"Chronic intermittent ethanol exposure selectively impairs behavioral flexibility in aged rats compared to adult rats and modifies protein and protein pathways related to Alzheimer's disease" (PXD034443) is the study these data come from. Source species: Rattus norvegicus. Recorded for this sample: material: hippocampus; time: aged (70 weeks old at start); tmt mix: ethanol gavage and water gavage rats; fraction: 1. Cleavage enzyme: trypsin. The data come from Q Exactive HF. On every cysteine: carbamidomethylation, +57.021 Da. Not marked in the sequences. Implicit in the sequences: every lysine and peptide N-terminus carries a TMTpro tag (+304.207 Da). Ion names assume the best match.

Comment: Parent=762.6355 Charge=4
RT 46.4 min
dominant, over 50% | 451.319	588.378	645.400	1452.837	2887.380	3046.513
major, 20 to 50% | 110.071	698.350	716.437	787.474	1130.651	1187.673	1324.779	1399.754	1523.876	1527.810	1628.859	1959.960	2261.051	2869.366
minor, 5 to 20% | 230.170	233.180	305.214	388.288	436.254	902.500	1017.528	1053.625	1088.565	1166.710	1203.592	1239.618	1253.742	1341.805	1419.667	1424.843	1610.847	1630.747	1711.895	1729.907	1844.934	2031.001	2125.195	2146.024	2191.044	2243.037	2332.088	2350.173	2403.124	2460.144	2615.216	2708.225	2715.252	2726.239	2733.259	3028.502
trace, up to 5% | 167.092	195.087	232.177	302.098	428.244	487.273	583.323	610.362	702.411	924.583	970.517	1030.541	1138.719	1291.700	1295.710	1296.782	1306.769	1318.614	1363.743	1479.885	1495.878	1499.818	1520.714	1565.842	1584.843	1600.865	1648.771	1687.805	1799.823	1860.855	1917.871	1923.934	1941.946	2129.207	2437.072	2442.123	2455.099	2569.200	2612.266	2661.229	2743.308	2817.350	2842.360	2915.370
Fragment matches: 451.319: y1 +K, 588.378: y2 +H, 645.400: y3 +G, 716.437: y4 +A, 787.474: y5 +A, 902.500: y6 +D, 1017.528: y7 +D, 1088.565: y8 +A, 1203.592: y9 +D, 1318.614: y10 +D, 1419.667: y11 +T, 1520.714: y12 +T, 1648.771: y13 +Q, 1860.855: y15 +PD, 1917.871: y16 +G, 2350.173: y17 +K, 2612.266: y19 +FD, 436.254: b1 +M, 583.323: b2 +F, 698.350: b3 +D, 1130.651: b4 +K, 1187.673: b5 +G, 1399.754: b7 +PD, 1527.810: b8 +Q, 1628.859: b9 +T, 1729.907: b10 +T, 1844.934: b11 +D, 1959.960: b12 +D, 2031.001: b13 +A, 2146.024: b14 +D, 2261.051: b15 +D, 2332.088: b16 +A, 2403.124: b17 +A, 2460.144: b18 +G, 1610.847: b9-H2O, 1711.895: b10-H2O, 1941.946: b12-H2O, 2243.037: b15-H2O, 2442.123: b18-H2O, 1499.818: a8, 1600.865: a9, 167.092: int. GH-CO, 195.087: int. GH, 302.098: int. DDA, 702.411: int. DKGP, 110.071: H immonium, 305.214: cleaved tag
Proposed peptide: MFDKGPDQTTDDADDAAGHK, firm, 99%
PTMs: only the fixed ones
Elemental formula: C111[13C]21H206N28[15N]6O45S
Monoisotopic mass: 3046.5124 Da
Precursor mass error: +0.2 ppm
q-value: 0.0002
Protein: Regulatory associated protein of MTOR, complex 1 (Rptor, D3ZDU2)
Protein positions: 947-966
Taxon: Rattus norvegicus
Observed mass: 3046.513 Da
Order not shown by the fragments: P6-D7